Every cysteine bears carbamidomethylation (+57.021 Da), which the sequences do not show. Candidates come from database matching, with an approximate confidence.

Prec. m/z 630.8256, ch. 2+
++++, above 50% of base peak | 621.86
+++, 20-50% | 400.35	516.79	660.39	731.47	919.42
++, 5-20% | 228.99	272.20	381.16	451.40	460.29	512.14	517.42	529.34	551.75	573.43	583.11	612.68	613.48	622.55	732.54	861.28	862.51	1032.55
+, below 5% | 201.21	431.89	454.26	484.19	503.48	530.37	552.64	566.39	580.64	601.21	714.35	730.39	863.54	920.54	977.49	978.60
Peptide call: EVLGMAMEKPR
Certainty: near certain
Modifications: none; Calculated mass: 1259.6366 Da; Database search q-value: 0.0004; Taxon: Oryza sativa; Measured neutral mass: 1259.637 Da; Order not shown by the fragments: P10-R11
Peaks accounted for:
621.86: parent-H2O++
516.79: y9++
731.47: y6
919.42: y8
400.35: y3
660.39: y5
460.29: y8++
529.34: y4
862.51: y7
1032.55: y9
272.20: y2
573.43: a6
861.28: b8
381.16: b4-H2O
732.54: y6 13C
566.39: y10++
601.21: b6
863.54: y7 13C
201.21: a2
920.54: y8 13C
431.89: y7++

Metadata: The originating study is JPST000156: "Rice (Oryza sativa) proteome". The sample comes from Oryza sativa. Shotgun proteogenomics of undifferentiated cultured rice cells to build a proteome database that maps peptides to the rice genome and finds novel gene features. Tryptic digests were analysed unfractionated or after strong cation exchange or isoelectric focusing fractionation. The sample: material: undifferentiated cultured cells; extract: tryptic digest. The protease here was trypsin. Tandem mass spectra were obtained on LTQ Orbitrap. Low-resolution MS/MS; allow 0.5 m/z on fragment masses.